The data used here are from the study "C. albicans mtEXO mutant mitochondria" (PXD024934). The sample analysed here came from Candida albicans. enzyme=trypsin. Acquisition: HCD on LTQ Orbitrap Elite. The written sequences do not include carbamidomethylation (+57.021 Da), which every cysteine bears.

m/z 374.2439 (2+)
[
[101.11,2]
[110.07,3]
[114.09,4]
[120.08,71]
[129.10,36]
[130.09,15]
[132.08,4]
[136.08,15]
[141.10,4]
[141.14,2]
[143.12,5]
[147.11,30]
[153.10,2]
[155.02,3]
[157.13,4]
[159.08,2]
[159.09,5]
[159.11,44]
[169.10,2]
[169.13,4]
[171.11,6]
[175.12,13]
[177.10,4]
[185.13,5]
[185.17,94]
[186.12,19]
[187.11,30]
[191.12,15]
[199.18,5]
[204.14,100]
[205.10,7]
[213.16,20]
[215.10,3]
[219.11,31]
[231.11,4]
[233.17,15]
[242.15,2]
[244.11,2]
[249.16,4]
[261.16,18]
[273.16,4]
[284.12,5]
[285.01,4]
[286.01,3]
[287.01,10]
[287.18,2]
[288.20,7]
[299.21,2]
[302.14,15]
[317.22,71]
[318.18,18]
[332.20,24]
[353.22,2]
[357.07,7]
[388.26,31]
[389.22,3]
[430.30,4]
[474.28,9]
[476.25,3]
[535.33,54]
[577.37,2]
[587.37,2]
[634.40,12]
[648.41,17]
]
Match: VLFALGK
Confidence: 99%
PTMs: none
Formula: C37H62N8O8
Precursor error: +5.6 ppm
Bond coverage: 6 of 6
From protein: Small ribosomal subunit protein uS4m (CAALFM_CR04140WA, Q5A6Q6)
Position in protein: 158-164
Protein's organism: Candida albicans
Residues the ladder does not order: none
Fragment matches: 101.11: imm K, 120.08: imm F, 129.10: y1-H2O, 130.09: y1-NH3, 143.12: LG-CO internal, 147.11: y1, 157.13: AL-CO internal, 171.11: LG internal, 185.13: AL internal, 185.17: a2, 186.12: y2-H2O, 187.11: y2-NH3, 191.12: FA-CO internal, 204.14: y2, 213.16: b2, 219.11: FA internal, 233.17: LF-CO internal, 242.15: ALG internal, 261.16: LF internal, 299.21: y3-H2O, 317.22: y3, 332.20: LFA internal, 388.26: y4, 389.22: FALG internal, 535.33: y5, 648.41: y6